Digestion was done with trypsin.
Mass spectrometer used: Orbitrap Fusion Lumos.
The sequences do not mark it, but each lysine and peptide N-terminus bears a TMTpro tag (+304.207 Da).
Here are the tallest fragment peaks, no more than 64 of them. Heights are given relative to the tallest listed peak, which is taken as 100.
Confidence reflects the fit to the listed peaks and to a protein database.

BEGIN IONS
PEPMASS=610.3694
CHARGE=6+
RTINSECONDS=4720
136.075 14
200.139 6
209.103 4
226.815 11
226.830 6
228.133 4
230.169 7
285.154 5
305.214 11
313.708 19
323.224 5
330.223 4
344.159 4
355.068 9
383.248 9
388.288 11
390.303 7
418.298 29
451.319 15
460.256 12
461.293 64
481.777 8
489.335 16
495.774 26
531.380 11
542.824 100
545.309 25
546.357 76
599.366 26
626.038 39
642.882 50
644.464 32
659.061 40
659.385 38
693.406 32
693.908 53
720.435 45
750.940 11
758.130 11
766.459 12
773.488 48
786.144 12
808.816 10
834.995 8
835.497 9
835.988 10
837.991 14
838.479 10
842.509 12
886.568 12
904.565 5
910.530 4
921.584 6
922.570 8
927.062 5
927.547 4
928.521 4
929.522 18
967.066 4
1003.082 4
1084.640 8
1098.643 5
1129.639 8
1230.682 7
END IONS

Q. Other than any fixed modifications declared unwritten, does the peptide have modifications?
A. No, nothing to report.

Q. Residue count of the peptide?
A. Length: 26 residues.

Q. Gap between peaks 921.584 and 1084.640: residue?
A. The step is 163.056; tyrosine (Y) has residue mass 163.063 and matches it.

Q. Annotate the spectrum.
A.
y4^2	383.248
y6	921.584
y6^2	461.293
y7	1084.640
y7^2	542.824
y8^2	599.366
y9^2	642.882
y10^2	693.406
y15^2	927.062
b1	418.298
b2	489.335
b3	546.357
b5	773.488
b6	886.568
b8	1098.643
b12^3	626.038
b13^3	659.061
b15^3	720.435
b16^3	758.130
a1	390.303
internal IN-CO	200.139
internal HA	209.103
internal IN	228.133
internal GIN	285.154
Y immonium	136.075
whole tag	305.214
y10^2 M+1	693.908

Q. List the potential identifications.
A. IAGINIPDHKHAVIALTSIYGVGKTR, 99%

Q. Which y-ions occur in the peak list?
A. y4, y6, y7, y8, y9, y10 and y15.

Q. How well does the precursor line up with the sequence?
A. A theoretical m/z of 610.3691 puts the error at +0.4 ppm.

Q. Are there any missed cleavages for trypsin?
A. 2 in total, after K10 and K24.

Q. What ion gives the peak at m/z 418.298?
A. Ion: b1. m/z: 418.298. Corresponds to the first residue (I), charge 1+.